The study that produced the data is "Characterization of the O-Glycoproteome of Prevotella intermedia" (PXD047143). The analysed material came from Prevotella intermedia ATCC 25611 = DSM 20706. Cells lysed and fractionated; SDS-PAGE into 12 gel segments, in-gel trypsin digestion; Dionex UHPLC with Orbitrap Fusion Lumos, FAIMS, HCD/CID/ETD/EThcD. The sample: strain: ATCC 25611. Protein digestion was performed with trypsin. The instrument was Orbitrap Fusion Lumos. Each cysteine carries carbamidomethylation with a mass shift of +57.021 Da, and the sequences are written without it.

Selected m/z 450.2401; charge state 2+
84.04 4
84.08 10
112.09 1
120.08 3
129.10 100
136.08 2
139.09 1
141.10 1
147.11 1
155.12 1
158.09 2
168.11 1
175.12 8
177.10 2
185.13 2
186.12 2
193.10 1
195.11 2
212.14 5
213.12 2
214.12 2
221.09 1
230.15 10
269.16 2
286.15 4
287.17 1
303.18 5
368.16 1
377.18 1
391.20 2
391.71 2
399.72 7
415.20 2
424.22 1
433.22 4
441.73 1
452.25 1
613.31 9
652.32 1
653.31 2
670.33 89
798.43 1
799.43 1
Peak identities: 175.12 y1 | 303.18 y3 | 613.31 y5 | 670.33 y6 | 798.43 y7 | 399.72 y7^2 | 230.15 b2 | 287.17 b3 | 158.09 y1-NH3 | 286.15 y3-NH3 | 433.22 y4-NH3 | 653.31 y6-NH3 | 391.20 y7-NH3^2 | 212.14 b2-H2O | 213.12 b2-NH3 | 269.16 b3-H2O | 186.12 KG internal | 193.10 GY-CO internal | 221.09 GY internal | 368.16 GYF internal | 84.08 Imm-K-NH3 | 112.09 Imm-R-NH3 | 120.08 Imm-F | 136.08 Imm-Y | 391.71 y7-NH3^2+i
Putative peptide: TKGYFGAR
Match probability: 99%
Close rivals: none
Elemental formula: C41H62N12O11
Precursor mass error: -0.5 ppm
Bond coverage: 5 of 7
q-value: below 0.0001
Source protein: Large ribosomal subunit protein bL20 (prlT, A0A0H5B4H1)
Location: 21-28
Organism: Prevotella intermedia
Precursor neutral mass: 898.466 Da